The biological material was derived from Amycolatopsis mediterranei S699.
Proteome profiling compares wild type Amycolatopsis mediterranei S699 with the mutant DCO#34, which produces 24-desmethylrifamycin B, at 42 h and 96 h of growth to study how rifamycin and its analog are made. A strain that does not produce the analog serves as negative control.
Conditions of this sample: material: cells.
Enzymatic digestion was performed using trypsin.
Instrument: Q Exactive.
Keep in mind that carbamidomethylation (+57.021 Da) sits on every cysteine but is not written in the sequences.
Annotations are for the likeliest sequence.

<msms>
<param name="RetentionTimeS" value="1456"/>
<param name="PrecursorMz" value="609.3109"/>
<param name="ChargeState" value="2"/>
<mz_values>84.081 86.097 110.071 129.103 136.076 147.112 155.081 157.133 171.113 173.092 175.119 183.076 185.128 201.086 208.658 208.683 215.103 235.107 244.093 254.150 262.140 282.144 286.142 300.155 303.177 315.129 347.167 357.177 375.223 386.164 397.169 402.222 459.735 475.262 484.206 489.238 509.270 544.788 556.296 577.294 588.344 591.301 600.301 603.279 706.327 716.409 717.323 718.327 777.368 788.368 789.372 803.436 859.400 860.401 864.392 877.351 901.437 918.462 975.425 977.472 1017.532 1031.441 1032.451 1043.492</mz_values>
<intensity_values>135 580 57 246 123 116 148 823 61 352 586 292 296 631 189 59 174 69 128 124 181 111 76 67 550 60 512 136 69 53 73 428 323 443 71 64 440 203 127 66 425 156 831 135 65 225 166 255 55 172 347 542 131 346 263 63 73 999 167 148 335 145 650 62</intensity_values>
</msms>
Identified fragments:
y(1) 175.119
y(3) 347.167
y(4) 475.262
y(5) 588.344
y(6) 716.409
y(7) 803.436
y(7)^2+ 402.222
y(8) 918.462
y(8)^2+ 459.735
y(9) 1017.532
y(9)^2+ 509.270
y(10)^2+ 544.788
b(2) 201.086
b(3) 300.155
b(10) 1043.492
y(8)-NH3 901.437
b(2)-H2O 183.076
b(3)-H2O 282.144
b(4)-H2O 397.169
b(5)-H2O 484.206
a(2) 173.092
precursor-H2O^2+ 600.301
internal-AV 171.113
internal-VD 215.103
imm. K-NH3 84.081
imm. L/I 86.097
Candidate: EAVDSQLKGDR - firm, 99%
Modified residues: none
Calculated monoisotopic mass: 1216.6048 Da
Error: +2.0 ppm
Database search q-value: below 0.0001
From protein: Delta-aminolevulinic acid dehydratase (RAM_02490, A0A9R0NQW9)
Protein's organism: Amycolatopsis mediterranei
Measured neutral mass: 1216.607 Da
Order not fixed by the main ion series: G9-D10
Likely also present: ALGDAANNADQR [z=2] - b(2) 185.128, y(2) 303.177, b(4) 357.177, y(4) 489.238, y(5) 603.279, y(6) 717.323, y(7) 788.368, y(8) 859.400